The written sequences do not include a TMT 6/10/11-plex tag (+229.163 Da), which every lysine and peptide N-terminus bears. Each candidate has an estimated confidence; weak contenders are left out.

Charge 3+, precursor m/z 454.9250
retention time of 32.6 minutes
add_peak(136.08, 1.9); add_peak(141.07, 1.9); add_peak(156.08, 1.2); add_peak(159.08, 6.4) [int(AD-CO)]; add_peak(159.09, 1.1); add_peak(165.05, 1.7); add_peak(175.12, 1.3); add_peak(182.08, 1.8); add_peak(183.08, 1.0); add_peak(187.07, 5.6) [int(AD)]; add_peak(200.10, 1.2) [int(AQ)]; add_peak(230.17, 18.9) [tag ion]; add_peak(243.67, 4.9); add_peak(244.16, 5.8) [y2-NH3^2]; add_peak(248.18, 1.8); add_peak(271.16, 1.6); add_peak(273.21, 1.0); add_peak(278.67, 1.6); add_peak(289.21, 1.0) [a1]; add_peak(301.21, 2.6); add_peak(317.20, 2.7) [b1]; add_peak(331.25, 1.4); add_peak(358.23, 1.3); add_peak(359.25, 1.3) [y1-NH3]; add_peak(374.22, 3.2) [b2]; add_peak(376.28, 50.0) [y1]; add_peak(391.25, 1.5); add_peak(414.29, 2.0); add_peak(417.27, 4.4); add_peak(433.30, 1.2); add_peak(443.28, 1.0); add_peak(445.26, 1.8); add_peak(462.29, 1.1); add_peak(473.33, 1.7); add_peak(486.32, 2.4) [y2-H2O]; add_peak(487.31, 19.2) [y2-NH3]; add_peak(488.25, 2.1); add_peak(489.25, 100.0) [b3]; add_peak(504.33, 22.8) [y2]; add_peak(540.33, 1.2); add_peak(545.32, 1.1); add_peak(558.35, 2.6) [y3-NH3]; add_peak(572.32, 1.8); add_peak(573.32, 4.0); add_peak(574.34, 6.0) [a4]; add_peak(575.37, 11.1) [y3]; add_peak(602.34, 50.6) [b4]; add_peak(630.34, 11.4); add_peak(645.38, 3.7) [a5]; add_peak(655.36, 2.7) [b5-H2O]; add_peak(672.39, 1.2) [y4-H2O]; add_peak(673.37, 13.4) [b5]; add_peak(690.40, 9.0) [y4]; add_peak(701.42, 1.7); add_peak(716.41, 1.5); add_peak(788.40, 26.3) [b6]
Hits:
1. SGDLADAQK, 99%
Modifications: only the fixed ones
Theoretical neutral mass: 1361.7556 Da
Precursor error: -1.8 ppm
Explained intensity: 84%
Bonds covered: 8 of 8
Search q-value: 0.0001
Source protein: Kazachoc, isoform G (kcc, A0A0B4LGD3)
Protein positions: 401-409
Precursor neutral mass: 1361.753 Da
Residues whose order the peaks leave open: none

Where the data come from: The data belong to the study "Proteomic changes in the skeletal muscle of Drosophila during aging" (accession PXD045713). The sample was sourced from Drosophila melanogaster. Sample conditions: run type: fraction series; strain: w1118; material: thorax (skeletal muscle), male; mixed conditions: age 1 week and 8 weeks; fraction: 6. Protease: trypsin. Which instrument and fragmentation? Orbitrap Fusion and HCD.